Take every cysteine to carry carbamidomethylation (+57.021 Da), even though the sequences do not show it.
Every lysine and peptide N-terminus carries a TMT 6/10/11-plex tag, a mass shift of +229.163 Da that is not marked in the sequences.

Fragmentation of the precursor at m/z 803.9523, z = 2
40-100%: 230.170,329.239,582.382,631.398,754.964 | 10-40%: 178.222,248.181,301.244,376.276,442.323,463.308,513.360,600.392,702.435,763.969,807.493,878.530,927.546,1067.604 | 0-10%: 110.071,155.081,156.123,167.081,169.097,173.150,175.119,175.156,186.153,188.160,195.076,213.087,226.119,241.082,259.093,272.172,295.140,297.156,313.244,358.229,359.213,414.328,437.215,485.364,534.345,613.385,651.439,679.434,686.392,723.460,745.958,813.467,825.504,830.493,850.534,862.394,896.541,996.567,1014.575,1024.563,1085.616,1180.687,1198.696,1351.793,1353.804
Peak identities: int. AP (169.097), int. PQ (226.119), intact tag (230.170), int. PQA (297.156), a1 (301.244), b1 (329.239), y1 (376.276), a2 (414.328), b2 (442.323), y2 (463.308), a3 (485.364), b3 (513.360), y3 (534.345), b4-H3PO4 (582.382), y4-H2O (613.385), y4 (631.398), b5-H3PO4 (679.434), y5 (702.435), precursor-H3PO4^2 (754.964), b6-H3PO4 (807.493), y6-NH3 (813.467), y6 (830.493), b7-H3PO4 (878.530), y7 (927.546), y8-H3PO4 (996.567), y9-H3PO4 (1067.604), y10-H3PO4 (1180.687)
Candidate peptides:
#1 VIAS(ph)PQAPASK (confidence 99%)
PTMs: phosphorylation on S4; Chemical formula: C63[13C]8H122N15[15N]2O22P; Precursor error: +0.2 ppm; Cleavages seen: 10 of 10; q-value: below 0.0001; From protein: Coiled-coil domain-containing protein 86 (Ccdc86, Q9JJ89); Taxon: Mus musculus; Order not shown by the fragments: none

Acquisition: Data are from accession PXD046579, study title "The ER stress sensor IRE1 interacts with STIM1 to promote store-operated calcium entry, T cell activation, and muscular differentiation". Biological source: Mus musculus. The peptides come from proteins digested with trypsin. Instrument and fragmentation method: Orbitrap Fusion Lumos, HCD.